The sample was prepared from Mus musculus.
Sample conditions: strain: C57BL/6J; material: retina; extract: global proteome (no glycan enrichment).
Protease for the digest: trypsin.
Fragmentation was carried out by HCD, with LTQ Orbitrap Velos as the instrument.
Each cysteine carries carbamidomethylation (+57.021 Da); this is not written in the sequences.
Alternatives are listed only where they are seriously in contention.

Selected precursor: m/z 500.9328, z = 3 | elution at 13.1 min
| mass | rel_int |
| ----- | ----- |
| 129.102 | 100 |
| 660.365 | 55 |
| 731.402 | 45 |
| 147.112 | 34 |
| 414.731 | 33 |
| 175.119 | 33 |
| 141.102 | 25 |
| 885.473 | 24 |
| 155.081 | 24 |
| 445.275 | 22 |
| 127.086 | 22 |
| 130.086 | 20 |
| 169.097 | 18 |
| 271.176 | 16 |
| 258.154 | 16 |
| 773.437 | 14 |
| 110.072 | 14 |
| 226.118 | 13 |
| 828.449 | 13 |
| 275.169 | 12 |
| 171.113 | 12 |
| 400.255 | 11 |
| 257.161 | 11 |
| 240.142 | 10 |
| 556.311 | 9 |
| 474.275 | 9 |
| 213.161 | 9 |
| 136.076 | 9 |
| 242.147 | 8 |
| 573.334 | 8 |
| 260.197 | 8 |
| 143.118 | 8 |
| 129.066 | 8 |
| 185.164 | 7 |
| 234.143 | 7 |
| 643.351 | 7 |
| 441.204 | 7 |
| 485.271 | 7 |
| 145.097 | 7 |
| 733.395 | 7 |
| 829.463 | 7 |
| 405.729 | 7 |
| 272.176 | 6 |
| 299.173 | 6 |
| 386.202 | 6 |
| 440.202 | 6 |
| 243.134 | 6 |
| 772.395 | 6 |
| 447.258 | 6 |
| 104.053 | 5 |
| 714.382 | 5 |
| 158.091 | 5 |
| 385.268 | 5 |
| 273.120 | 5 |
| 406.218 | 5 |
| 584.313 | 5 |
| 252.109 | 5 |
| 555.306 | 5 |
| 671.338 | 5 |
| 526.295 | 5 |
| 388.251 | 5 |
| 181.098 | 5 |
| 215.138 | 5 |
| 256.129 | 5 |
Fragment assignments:
mz,ion
147.11,y(1)
234.14,y(2)
447.26,y(4)
584.31,y(5)
671.34,y(6)
772.40,y(7)
485.27,b(4)
129.10,y(1)-H2O
130.09,y(1)-NH3
104.05,imm. M
110.07,imm. H
Candidates, best first:
1) VKEQLMTSHNVSK | 90%
PTMs: none
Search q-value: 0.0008
Protein match: Secretagogin (Scgn, Q91WD9)
Protein positions: 62-74
Organism: Mus musculus
Measured neutral mass: 1499.777 Da